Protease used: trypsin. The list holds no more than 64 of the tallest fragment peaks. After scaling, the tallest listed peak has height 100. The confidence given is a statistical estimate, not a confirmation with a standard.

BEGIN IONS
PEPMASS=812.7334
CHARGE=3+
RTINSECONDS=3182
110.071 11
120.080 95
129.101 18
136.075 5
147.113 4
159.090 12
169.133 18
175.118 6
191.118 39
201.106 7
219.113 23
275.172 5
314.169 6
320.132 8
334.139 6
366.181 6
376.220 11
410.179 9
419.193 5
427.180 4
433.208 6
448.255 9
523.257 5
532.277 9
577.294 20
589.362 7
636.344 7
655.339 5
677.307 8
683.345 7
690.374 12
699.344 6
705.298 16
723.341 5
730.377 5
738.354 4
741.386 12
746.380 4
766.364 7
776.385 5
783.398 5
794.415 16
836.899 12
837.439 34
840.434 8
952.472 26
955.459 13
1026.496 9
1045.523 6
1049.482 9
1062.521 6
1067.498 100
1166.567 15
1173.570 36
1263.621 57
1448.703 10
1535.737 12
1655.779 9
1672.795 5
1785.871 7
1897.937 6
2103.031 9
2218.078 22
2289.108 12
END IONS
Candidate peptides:
- FADGFLIHSGQPVN[Deamidated]DFIETATR (almost certain, 99%)
Modified residues: deamidation on N14 | Elemental formula: C110H162N28O35 | Error: +1.1 ppm | Matched intensity: 69% | Cleavages seen: 17 of 21 | Precursor neutral mass: 2435.178 Da | Order taken from the database: G4-L6, T19-T21
Identified fragments:
m/z 175.118: y(1)
m/z 448.255: y(4)
m/z 577.294: y(5)
m/z 690.374: y(6)
m/z 837.439: y(7)
m/z 952.472: y(8)
m/z 1067.498: y(9)
m/z 1166.567: y(10)
m/z 1263.621: y(11)
m/z 1448.703: y(13)
m/z 1535.737: y(14)
m/z 1672.795: y(15)
m/z 836.899: y(15)^2
m/z 1785.871: y(16)
m/z 2103.031: y(19)
m/z 2218.078: y(20)
m/z 2289.108: y(21)
m/z 219.113: b(2)
m/z 334.139: b(3)
m/z 523.257: b(10)^2
m/z 1173.570: b(11)
m/z 1049.482: y(9)-H2O
m/z 1655.779: y(15)-NH3
m/z 746.380: b(7)-H2O
m/z 191.118: a(2)
m/z 410.179: internal HSGQ
m/z 427.180: internal PVN[Deamidated]D
m/z 433.208: internal DGFL
m/z 110.071: immonium H
m/z 120.080: immonium F